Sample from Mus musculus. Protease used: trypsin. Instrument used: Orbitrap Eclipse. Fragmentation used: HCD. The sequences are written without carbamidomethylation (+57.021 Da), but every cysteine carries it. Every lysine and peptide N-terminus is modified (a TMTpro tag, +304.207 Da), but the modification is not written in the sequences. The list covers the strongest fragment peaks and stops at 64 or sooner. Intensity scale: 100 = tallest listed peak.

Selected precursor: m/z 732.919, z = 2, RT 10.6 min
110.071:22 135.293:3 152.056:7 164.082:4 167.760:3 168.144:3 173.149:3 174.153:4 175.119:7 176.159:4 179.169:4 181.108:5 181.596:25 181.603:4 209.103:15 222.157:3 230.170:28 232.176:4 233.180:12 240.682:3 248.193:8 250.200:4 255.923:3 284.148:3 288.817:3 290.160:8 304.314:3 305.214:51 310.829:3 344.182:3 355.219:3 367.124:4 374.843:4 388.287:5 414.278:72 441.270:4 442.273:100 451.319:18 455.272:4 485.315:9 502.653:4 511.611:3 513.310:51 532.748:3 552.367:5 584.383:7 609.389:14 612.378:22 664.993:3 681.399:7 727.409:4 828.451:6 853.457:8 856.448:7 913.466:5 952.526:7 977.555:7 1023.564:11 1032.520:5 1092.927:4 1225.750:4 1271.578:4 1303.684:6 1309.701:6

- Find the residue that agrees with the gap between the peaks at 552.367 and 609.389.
  The gap is 57.022, which matches glycine (G), residue mass 57.021.

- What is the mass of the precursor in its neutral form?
  1463.823 Da, i.e. (m/z − 1.00728) × 2.

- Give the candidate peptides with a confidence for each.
  HAVS[Formyl]EGTK (prob. 0.85); else other (prob. 0.15)

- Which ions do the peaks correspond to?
  110.071  immonium H
305.214  cleaved tag
414.278  a1
442.273  b1
451.319  y1
485.315  a2
513.310  b2
552.367  y2
584.383  a3
609.389  y3
612.378  b3
727.409  b4
828.451  a5
853.457  y5
856.448  b5
913.466  b6
952.526  y6
1023.564  y7

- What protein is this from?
  H2B.U histone 2 (H2bu2, Q9D2U9), residues 110 to 117; number of other genes with the same peptide: 14.

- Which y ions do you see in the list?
  y1, y2, y3, y5, y6 and y7.

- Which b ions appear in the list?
  b1, b2, b3, b4, b5 and b6.